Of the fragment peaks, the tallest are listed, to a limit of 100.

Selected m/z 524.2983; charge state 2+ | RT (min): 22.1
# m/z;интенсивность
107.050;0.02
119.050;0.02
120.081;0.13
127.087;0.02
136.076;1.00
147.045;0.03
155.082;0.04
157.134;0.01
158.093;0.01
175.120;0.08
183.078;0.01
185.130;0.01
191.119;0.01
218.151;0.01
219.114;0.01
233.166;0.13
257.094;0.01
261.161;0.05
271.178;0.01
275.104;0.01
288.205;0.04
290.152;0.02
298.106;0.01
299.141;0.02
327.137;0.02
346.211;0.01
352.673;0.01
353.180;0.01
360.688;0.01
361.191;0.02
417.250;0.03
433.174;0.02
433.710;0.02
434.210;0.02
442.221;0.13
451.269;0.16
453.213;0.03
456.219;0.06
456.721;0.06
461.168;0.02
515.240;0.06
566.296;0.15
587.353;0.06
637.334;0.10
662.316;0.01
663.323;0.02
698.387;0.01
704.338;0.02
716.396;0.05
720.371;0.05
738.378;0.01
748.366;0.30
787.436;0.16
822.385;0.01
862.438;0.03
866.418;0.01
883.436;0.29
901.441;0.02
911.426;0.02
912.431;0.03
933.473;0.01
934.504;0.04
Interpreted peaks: 218.15: y2, 346.21: y3, 417.25: y4, 587.35: y6, 716.40: y7, 787.44: y8, 934.50: y9, 261.16: b2, 698.39: y7-H2O, 233.17: a2, 120.08: imm. F
Call: LFAEGLAQAK
Estimated confidence: high
Modified residues: none
Elemental formula: C48H78N12O14
Backbone bonds with an ion: 7 of 9
Protein: Glycine--tRNA ligase beta subunit (glyS, A0A4P6HJZ1)
Observed mass: 1046.582 Da
Residues whose order the peaks leave open: G5-L6, A9-K10

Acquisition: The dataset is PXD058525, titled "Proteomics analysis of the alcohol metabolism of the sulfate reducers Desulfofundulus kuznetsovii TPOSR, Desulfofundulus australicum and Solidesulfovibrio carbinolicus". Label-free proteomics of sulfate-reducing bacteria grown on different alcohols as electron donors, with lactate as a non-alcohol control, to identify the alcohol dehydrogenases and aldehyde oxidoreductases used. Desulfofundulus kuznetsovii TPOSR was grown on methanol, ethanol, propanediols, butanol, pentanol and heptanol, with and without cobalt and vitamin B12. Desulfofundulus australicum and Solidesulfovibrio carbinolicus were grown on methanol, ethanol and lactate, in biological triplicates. Recorded for this sample: material: cells; genotype: wild type; treatment: electron donor: ethanol; dose: 20 mM; medium: sulfate basal medium with cobalt and vitamin B12; time: mid-exponential phase. The sample was digested using trypsin. Tandem mass spectra were obtained on Orbitrap Exploris 480 by means of HCD fragmentation.